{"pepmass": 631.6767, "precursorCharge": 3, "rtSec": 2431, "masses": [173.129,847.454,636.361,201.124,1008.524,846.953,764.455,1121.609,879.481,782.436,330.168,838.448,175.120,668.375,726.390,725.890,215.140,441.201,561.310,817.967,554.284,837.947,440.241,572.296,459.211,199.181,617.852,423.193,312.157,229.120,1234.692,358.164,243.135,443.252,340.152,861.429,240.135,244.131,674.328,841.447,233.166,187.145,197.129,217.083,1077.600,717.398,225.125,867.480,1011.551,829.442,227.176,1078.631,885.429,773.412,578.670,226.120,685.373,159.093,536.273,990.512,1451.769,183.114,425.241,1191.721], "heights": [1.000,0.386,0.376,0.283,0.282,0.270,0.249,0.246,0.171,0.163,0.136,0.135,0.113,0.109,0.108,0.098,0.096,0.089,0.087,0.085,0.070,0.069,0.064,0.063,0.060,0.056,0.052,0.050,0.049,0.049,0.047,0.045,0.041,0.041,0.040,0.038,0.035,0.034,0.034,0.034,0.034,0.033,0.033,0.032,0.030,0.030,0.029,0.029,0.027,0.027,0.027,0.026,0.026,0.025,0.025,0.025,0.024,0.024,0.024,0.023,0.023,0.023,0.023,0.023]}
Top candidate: TVELDTLLDDKPIQHR, 99%
Formula: C82H137N23O28; Monoisotopic mass: 1892.0003 Da; Intensity explained: 72%; Observed mass: 1892.008 Da; Residues whose order the peaks leave open: T1-V2, D9-I13, Q14-H15
Annotation: [(175.120, "y1"), (440.241, "y3"), (1008.524, "y8"), (1121.609, "y9"), (561.310, "y9^2"), (1234.692, "y10"), (617.852, "y10^2"), (668.375, "y11^2"), (725.890, "y12^2"), (782.436, "y13^2"), (846.953, "y14^2"), (201.124, "b2"), (330.168, "b3"), (443.252, "b4"), (990.512, "y8-H2O"), (837.947, "y14-H2O^2"), (838.448, "y14-NH3^2"), (183.114, "b2-H2O"), (312.157, "b3-H2O"), (425.241, "b4-H2O"), (867.480, "b8-H2O"), (173.129, "a2"), (187.145, "TL-CO internal"), (197.129, "TL-H2O internal"), (199.181, "LL-CO internal"), (215.140, "TL internal"), (217.083, "DT internal"), (225.125, "EL-H2O internal"), (227.176, "LL internal"), (229.120, "VE internal"), (243.135, "EL internal"), (244.131, "DK internal"), (340.152, "ELD-H2O internal"), (358.164, "ELD internal"), (459.211, "ELDT internal"), (726.390, "y12^2 isotope"), (847.454, "y14^2 isotope")]

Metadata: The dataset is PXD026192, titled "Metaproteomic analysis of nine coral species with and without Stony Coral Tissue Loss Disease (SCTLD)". The sample: organism: Pseudodiploria strigosa; material: coral nubbin (tissue with skeleton). The digesting enzyme was trypsin. Recorded on Orbitrap Fusion Lumos.